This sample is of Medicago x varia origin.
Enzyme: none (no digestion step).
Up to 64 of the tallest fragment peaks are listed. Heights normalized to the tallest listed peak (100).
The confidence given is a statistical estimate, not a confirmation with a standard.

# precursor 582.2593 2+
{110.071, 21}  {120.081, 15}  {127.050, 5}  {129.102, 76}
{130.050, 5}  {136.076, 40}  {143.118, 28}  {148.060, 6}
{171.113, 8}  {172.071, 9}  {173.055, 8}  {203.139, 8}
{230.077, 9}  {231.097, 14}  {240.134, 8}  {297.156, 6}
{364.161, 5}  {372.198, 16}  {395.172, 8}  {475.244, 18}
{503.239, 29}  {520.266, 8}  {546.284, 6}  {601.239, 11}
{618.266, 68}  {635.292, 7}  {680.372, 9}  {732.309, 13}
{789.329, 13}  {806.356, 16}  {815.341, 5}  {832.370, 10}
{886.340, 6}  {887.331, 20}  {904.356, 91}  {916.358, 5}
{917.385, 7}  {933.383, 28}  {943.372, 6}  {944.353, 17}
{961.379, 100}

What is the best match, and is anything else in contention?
{"RAGSMDNGDGIA": 0.99}

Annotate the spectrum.
y2 = 203.14 | b4 = 372.20 | b5 = 503.24 | b6 = 618.27 | b7 = 732.31 | b8 = 789.33 | b8²⁺ = 395.17 | b9 = 904.36 | b10 = 961.38 | b6-NH3 = 601.24 | b9-H2O = 886.34 | b9-NH3 = 887.33 | b10-H2O = 943.37 | b10-NH3 = 944.35 | a5 = 475.24 | a10 = 933.38 | internal GI-CO = 143.12 | internal GI = 171.11 | internal NG = 172.07 | internal GD = 173.06 | internal DN = 230.08

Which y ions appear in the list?
y2.

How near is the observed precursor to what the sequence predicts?
Calculated m/z 582.2591 implies an error of +0.3 ppm.